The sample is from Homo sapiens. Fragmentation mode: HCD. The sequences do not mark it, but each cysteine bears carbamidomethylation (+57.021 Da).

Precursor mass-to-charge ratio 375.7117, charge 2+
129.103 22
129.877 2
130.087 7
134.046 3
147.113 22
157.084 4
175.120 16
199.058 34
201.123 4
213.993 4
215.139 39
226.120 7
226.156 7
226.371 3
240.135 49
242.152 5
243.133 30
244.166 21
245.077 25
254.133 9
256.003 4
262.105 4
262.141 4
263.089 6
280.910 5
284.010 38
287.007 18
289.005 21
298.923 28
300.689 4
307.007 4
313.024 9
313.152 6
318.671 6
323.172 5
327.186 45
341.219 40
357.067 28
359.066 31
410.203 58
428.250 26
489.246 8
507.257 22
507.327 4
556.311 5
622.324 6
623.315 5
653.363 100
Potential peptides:
#1 PPQSPPK (99%)
Mods: none
Calculated monoisotopic mass: 749.4072 Da
Explained intensity: 48%
Bonds covered: 6 of 6
Assigned peaks:
147.11	y1
244.17	y2
341.22	y3
428.25	y4
556.31	y5
653.36	y6
327.19	y6++
323.17	b3
410.20	b4
507.26	b5
129.10	y1-H2O
130.09	y1-NH3
226.16	y2-H2O
318.67	y6-NH3++
489.25	b5-H2O
226.12	int PQ
313.15	int PQS